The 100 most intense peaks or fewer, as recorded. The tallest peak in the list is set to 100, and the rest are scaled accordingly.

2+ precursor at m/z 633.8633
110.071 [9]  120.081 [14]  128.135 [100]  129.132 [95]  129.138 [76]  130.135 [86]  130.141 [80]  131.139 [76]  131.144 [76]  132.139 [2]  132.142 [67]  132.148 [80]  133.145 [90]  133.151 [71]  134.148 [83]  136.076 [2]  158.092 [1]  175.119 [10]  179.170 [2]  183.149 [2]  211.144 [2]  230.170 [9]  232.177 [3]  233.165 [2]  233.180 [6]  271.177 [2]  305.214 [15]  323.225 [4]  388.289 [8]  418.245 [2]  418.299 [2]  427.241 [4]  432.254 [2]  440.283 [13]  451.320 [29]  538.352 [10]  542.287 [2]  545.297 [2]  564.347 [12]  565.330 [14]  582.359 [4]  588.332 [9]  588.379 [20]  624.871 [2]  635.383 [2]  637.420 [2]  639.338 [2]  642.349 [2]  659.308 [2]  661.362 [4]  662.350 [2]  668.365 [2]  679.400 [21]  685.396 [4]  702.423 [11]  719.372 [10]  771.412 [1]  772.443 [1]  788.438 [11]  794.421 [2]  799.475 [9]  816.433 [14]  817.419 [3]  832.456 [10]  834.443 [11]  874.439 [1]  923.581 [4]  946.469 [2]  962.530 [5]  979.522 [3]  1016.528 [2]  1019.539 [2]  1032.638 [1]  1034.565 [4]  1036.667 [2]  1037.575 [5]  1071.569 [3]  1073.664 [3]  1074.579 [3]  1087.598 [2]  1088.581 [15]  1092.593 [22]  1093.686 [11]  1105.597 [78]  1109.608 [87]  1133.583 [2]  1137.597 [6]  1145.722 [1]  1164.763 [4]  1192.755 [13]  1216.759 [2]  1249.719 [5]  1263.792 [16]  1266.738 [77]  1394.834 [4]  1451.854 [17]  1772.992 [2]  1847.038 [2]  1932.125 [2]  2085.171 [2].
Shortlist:
1. [TMTpro]-PADMIFLR: highly likely, 85%
Modifications: a TMTpro tag on the N-terminus; Chemical formula: C52[13C]7H96N12[15N]2O14S; Calculated monoisotopic mass: 1265.7127 Da; Precursor error: -0.5 ppm; Explained intensity: 62%; Backbone bonds with an ion: 6 of 7; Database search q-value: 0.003; Specificity: one end was not made by the enzyme; Residues whose order the peaks leave open: P1-A2
Labelled peaks:
imm. F	120.081
reporter ion	128.135
reporter ion	129.132
reporter ion	129.138
reporter ion	130.135
reporter ion	130.141
reporter ion	131.139
reporter ion	131.144
reporter ion	132.139
reporter ion	132.142
reporter ion	132.148
reporter ion	133.145
reporter ion	133.151
reporter ion	134.148
y1-NH3	158.092
y1	175.119
y2-NH3	271.177
intact tag	305.214
y3-NH3	418.245
b3	588.332
y5	679.400
b4	719.372
y6	794.421
b5	832.456
b6	979.522

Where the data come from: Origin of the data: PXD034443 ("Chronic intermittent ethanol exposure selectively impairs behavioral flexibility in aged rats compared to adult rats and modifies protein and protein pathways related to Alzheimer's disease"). In terms of species, the sample is from Rattus norvegicus. Conditions of this sample: material: hippocampus; time: aged (70 weeks old at start); tmt mix: ethanol gavage and water gavage rats; fraction: 12. Cleavage enzyme: trypsin. Data were collected on Q Exactive HF.